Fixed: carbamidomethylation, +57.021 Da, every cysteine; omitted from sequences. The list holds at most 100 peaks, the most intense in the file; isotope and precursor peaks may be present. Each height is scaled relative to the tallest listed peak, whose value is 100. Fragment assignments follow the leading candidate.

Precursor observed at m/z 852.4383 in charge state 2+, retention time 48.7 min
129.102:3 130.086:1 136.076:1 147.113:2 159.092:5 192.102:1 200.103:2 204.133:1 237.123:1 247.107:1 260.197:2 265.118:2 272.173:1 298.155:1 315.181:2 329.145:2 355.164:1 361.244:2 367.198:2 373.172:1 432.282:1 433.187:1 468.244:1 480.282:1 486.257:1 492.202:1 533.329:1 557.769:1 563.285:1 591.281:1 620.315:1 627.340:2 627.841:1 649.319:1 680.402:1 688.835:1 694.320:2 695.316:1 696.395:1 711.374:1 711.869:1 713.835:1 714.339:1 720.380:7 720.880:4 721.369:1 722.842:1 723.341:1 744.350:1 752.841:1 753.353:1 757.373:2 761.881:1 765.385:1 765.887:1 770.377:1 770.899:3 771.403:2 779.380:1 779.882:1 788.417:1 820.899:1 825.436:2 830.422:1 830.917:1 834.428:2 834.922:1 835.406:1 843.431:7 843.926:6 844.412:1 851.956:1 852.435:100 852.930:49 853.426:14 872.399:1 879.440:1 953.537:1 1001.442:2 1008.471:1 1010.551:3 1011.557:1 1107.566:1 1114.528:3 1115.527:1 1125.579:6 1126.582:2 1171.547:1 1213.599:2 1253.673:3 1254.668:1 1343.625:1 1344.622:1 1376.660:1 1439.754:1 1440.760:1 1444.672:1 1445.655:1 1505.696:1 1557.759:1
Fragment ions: 147.113 y1, 260.197 y2, 361.244 y3, 432.282 y4, 533.329 y5, 696.395 y6, 825.436 y7, 953.537 y8, 1010.551 y9, 1125.579 y10, 1253.673 y11, 627.340 y11^2+, 1439.754 y12, 720.380 y12^2+, 770.899 y13^2+, 265.118 b2, 694.320 b5, 879.440 b7, 1008.471 b8, 1171.547 b9, 1343.625 b11, 1444.672 b12, 722.842 b12^2+, 1557.759 b13, 779.380 b13^2+, 129.102 y1-H2O, 130.086 y1-NH3, 1107.566 y10-H2O, 711.374 y12-H2O^2+, 711.869 y12-NH3^2+, 247.107 b2-H2O, 433.187 b3-H2O, 713.835 b12-H2O^2+, 770.377 b13-H2O^2+, 237.123 a2, 843.431 precursor-H2O^2+, 852.435 precursor^2+, 315.181 int(WK), 136.076 Imm-Y, 159.092 Imm-W, 627.841 y11^2+ iso1, 714.339 b12-H2O^2+ iso1, 720.880 y12^2+ iso1, 723.341 b12^2+ iso1, 771.403 y13^2+ iso1, 779.882 b13^2+ iso1, 843.926 precursor-H2O^2+ iso1, 852.930 precursor^2+ iso1, 853.426 precursor^2+ iso2, 1011.557 y9 iso1, 1126.582 y10 iso1, 1254.668 y11 iso1, 1344.622 b11 iso1, 1440.760 y12 iso1
Best match: YTWKDGKEYTATLK (99%)
Molecular formula: C79H118N18O24
Intensity explained: 85%
Bond coverage: 13 of 13
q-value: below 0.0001
Likely interfering peptide: AQEYVIEDHGQYPR, charge 2, m/z 852.90; its peaks: 200.103 b2, 272.173 y2, 329.145 b3, 591.281 b5, 620.315 y5, 757.373 y6, 872.399 y7, 1001.442 y8, 1114.528 y9, 1213.599 y10, 1376.660 y11, 1505.696 y12

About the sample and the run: The study asks how gut Bacteroides and Parabacteroides hosts adapt to persistent phage infection (crAss-like and other phages), allowing phage and host to coexist. Four phage-host pairs were serially co-cultured with phage, or without phage as controls, for 5 days in FAB medium, with 4 biological replicates each. Cell pellets and culture supernatants were collected at mid-log phase on day 5 for proteomics. The protease here was trypsin. Data were collected with HCD fragmentation on Orbitrap Exploris 480.